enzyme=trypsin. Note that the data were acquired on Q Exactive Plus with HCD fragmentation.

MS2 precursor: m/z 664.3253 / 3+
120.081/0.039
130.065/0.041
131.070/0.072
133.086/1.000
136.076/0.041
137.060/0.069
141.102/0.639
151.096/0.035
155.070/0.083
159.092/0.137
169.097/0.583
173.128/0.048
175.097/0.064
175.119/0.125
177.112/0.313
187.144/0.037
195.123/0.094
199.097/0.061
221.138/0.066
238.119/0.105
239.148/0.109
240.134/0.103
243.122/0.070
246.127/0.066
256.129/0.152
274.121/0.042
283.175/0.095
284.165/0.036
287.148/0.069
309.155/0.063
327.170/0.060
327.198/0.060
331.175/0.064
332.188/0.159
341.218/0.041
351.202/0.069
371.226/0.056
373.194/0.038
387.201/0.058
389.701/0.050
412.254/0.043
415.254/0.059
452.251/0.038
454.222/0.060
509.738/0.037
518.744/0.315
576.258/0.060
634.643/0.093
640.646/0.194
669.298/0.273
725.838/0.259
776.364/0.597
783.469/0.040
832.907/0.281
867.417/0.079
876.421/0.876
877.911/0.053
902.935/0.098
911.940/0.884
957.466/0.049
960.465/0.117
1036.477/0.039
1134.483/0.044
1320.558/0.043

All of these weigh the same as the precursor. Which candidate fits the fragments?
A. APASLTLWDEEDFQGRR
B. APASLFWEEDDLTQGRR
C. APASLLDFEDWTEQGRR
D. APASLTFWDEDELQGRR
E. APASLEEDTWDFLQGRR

A, peptide APASLTLWDEEDFQGRR. b and y ions that find a matching peak: 17 for A, 9 for B, 9 for C, 10 for D and 9 for E.

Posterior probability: 99%
Assigned peaks:
immonium F	120.081
a_2	141.102
immonium W	159.092
b_2	169.097
y_1	175.119
int PAS-H2O	238.119
b_3	240.134
int PAS	256.129
b_4-H2O	309.155
b_4	327.170
y_5++	332.188
y_6++	389.701
int SLTL	415.254
y_7++	454.222
y_8-H2O++	509.738
y_8++	518.744
y_9++	576.258
y_16+++	640.646
y_10++	669.298
y_11++	725.838
y_12++	776.364
y_13++	832.907
y_14-H2O++	867.417
y_14++	876.421
y_15-H2O++	902.935
y_15++	911.940
y_16++	960.465
y_8	1036.477
y_9-NH3	1134.483
y_10-NH3	1320.558